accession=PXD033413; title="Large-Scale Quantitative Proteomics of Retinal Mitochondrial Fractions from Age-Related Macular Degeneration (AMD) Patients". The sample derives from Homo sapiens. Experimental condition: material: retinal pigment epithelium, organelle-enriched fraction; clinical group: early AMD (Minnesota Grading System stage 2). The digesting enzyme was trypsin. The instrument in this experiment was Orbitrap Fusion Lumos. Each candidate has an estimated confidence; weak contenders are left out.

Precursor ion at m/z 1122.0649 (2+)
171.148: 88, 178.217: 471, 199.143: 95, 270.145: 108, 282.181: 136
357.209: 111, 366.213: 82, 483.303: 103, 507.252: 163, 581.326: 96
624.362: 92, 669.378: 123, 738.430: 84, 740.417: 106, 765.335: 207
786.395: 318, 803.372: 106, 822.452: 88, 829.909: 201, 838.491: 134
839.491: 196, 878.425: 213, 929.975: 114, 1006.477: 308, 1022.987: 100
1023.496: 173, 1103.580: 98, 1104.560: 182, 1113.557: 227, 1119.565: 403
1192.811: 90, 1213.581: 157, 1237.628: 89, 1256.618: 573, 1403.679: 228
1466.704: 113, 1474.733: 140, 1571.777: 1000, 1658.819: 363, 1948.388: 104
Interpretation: VVGESLSPAFHLQLEESTGSR
Posterior probability: 99%
Mods: none
Molecular formula: C97H155N27O34
Error: -3.4 ppm
Species: Homo sapiens
Peak identities:
a2: 171.148
b2: 199.143
y5: 507.252
y7: 765.335
y14++: 786.395
y15++: 829.909
y8: 878.425
y17++: 929.975
y9: 1006.477
y19++: 1022.987
y19++ M+1: 1023.496
precursor-NH3++: 1113.557
y10: 1119.565
y11: 1256.618
y12: 1403.679
y13: 1474.733
y14: 1571.777
y15: 1658.819